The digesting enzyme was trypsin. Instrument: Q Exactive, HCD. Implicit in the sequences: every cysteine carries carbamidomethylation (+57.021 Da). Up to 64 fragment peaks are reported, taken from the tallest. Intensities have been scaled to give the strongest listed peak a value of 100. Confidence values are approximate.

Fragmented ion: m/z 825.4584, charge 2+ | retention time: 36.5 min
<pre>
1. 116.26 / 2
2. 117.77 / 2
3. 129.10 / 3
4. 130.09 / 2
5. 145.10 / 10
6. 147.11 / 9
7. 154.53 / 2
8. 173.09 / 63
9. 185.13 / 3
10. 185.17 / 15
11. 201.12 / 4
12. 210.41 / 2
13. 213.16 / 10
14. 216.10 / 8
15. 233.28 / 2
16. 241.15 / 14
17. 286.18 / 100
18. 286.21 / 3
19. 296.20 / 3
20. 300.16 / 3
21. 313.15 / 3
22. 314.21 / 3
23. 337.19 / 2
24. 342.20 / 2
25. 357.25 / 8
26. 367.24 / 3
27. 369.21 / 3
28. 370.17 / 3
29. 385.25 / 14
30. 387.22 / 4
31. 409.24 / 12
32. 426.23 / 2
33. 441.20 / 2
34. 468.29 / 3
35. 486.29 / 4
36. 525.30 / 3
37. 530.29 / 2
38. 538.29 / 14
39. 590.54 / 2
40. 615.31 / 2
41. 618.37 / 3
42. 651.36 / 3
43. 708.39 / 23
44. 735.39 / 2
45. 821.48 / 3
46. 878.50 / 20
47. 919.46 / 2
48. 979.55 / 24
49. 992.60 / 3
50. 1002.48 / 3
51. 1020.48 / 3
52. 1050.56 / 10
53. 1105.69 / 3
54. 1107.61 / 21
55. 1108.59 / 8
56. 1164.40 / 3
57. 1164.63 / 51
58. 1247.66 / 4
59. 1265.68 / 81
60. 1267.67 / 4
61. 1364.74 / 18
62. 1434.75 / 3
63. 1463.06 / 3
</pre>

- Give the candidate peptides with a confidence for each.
  1) TALVTGGATGIGLEYVK: 0.99

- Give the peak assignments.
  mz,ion
129.10,y1-H2O+
130.09,y1-NH3+
145.10,a2+
147.11,y1+
173.09,b2+
185.13,int(AL)
185.17,int(LV-CO)
201.12,int(VT)
213.16,int(LV)
216.10,int(TGG)
286.18,b3+
296.20,int(LVT-H2O)
300.16,int(GLE)
314.21,int(LVT)
357.25,a4+
367.24,b4-H2O+
385.25,b4+
409.24,y3+
486.29,b5+
525.30,b6-H2O+
538.29,y4+
708.39,y6+
821.48,y7+
878.50,y8+
979.55,y9+
1107.61,y11+
1164.63,y12+
1247.66,y13-H2O+
1265.68,y13+
1364.74,y14+

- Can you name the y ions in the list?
  y1, y3, y4, y6, y7, y8, y9, y11, y12, y13 and y14.

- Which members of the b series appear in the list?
  b2, b3, b4 and b5.